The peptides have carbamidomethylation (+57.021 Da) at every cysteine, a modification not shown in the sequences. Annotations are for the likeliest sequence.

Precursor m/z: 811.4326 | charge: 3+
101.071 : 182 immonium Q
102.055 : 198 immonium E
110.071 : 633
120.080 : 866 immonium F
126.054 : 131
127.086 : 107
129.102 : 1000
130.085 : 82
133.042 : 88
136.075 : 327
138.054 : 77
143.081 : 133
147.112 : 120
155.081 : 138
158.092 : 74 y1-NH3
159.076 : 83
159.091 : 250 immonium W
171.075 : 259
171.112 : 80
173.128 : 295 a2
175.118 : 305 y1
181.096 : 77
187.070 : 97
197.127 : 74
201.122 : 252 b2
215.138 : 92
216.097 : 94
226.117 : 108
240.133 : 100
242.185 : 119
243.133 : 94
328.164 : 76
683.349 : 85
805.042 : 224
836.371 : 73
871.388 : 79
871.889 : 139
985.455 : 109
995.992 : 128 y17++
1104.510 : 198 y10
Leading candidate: SILKPTFVWQKGEEIVAESDR (0.60)
Observed mass: 2431.276 Da

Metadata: The sample analysed here came from Brugia malayi. Sample details: material: whole worms; time: adult male; treatment: PNGase F deglycosylation in 18O water; extract: total tryptic peptides (no enrichment). The proteins underwent trypsin digestion. Measured on Q Exactive.